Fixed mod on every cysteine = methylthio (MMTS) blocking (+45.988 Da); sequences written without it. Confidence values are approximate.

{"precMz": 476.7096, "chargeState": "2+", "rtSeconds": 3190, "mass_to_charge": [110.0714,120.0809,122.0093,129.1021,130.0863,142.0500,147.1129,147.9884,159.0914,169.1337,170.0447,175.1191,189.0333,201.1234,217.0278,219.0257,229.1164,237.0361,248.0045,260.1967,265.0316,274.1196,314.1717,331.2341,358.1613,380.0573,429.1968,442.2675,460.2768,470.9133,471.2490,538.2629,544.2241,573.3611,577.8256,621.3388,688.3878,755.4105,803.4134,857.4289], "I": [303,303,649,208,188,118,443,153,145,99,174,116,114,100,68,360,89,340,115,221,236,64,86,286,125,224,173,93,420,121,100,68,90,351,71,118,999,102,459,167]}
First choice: CDDLEALK (prob. 99%)
Monoisotopic mass: 951.4042 Da | Bonds covered: 7 of 7 | Taxon: Rattus norvegicus
Assigned peaks: {"a1": 122.01, "y1-H2O": 129.10, "y1-NH3": 130.09, "y1": 147.11, "int. DL-CO": 201.12, "int. DL": 229.12, "a2": 237.04, "y2": 260.20, "b2": 265.03, "int. LEA": 314.17, "y3": 331.23, "int. DLE": 358.16, "b3": 380.06, "int. DLEA": 429.20, "y4-H2O": 442.27, "y4": 460.28, "y5": 573.36, "y6": 688.39, "y7": 803.41}

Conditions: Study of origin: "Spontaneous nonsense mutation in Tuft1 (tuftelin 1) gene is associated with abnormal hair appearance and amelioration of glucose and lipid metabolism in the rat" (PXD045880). Sample species: Rattus norvegicus. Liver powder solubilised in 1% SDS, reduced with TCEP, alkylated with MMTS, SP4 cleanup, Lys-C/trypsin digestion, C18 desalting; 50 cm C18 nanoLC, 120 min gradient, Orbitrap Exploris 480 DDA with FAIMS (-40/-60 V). Conditions of this sample: strain: BXH6 recombinant inbred; material: liver; genotype: wild type. The proteins underwent trypsin digestion. Fragmentation: HCD; instrument: Orbitrap Exploris 480.